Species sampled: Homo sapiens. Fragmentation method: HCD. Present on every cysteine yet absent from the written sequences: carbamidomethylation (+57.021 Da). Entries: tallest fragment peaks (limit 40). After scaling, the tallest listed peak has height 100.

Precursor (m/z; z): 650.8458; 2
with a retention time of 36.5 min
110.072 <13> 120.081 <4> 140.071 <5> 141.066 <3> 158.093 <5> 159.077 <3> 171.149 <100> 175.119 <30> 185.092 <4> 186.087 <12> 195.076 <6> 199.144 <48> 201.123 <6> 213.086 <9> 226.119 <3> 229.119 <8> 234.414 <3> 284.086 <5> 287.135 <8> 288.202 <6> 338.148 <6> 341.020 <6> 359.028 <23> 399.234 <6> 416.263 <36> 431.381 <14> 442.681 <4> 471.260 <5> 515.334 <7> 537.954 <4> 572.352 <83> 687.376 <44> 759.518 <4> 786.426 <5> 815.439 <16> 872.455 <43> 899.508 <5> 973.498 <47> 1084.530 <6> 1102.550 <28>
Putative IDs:
- VVETGQDGVQIR | 99%
Molecular formula: C54H93N17O20 | Theoretical neutral mass: 1299.6783 Da | Mass error: -0.9 ppm | Intensity explained: 81% | Organism: Homo sapiens | Measured neutral mass: 1299.677 Da
Peak labels: 175.12 y1 +R | 288.20 y2 +I | 416.26 y3 +Q | 515.33 y4 +V | 572.35 y5 +G | 687.38 y6 +D | 815.44 y7 +Q | 872.46 y8 +G | 973.50 y9 +T | 1102.55 y10 +E | 199.14 b2 +VV | 158.09 y1-NH3 | 399.23 y3-NH3 | 1084.53 y10-H2O | 171.15 a2 | 141.07 int. TG-H2O | 159.08 int. TG | 186.09 int. GQ | 201.12 int. VE-CO | 229.12 int. VE | 287.14 int. TGQ